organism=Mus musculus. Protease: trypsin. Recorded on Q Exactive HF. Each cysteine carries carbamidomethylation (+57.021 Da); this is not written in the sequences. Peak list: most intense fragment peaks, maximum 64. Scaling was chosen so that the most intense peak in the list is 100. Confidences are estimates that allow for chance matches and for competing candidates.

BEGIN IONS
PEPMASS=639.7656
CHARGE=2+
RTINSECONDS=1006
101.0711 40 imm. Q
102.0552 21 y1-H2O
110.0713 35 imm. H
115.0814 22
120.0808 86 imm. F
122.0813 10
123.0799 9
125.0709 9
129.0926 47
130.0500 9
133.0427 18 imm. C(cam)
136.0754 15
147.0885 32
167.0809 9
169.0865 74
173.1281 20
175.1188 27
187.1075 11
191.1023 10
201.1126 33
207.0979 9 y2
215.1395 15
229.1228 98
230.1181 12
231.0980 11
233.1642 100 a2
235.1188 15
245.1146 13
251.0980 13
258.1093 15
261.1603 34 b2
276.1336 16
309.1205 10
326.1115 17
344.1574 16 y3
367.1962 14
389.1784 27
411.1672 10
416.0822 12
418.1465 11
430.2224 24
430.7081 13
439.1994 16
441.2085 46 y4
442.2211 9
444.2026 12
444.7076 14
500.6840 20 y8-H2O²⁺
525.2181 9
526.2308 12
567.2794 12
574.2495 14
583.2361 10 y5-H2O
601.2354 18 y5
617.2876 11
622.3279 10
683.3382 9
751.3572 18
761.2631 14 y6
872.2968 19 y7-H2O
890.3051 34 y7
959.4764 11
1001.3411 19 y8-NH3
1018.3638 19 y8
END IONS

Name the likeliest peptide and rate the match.
#1 LFQECCPHST [99%]

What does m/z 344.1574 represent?
Identity of m/z 344.1574: y3 - the last 3 residues (HST), charge 1+.